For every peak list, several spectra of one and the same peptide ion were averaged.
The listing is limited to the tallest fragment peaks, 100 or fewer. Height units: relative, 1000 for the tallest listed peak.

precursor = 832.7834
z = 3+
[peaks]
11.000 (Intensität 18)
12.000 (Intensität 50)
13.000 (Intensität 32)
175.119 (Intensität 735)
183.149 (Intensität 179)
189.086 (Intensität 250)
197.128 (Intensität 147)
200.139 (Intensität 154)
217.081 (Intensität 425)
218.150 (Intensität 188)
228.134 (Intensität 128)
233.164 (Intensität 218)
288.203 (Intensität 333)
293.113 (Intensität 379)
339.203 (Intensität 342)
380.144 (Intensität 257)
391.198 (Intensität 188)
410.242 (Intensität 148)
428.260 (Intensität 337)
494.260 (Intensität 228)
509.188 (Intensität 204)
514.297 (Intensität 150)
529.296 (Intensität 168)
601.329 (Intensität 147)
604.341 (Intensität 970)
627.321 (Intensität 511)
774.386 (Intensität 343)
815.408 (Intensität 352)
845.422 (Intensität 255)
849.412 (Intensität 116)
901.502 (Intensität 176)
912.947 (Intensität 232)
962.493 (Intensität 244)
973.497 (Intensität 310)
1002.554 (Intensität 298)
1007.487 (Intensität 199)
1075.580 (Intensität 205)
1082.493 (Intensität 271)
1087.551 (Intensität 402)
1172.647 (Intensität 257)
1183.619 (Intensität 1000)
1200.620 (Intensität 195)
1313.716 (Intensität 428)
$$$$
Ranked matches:
1) FLREVVNDNILPLQAFPNGSPR (fairly confident)
Elemental formula: C113H178N32O32; Backbone bonds with an ion: 8 of 21; Protein match: Bifunctional glutathionylspermidine synthetase/amidase (gss, P0AES0); Protein positions: 89-110; Taxon: Escherichia coli; Order not fixed by the main ion series: F1-D8, P12-Q14, P17-P21
Fragment ions: 175.119 y1 | 233.164 a2 | 339.203 int(PLQ) | 410.242 int(PLQA) | 627.321 y6 | 774.386 y7 | 845.422 y8 | 973.497 b8 | 1087.551 b9 | 1172.647 a10 | 1183.619 y11 | 1200.620 b10 | 1313.716 b11

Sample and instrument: The sample is from Escherichia coli. The fragments were produced by HCD.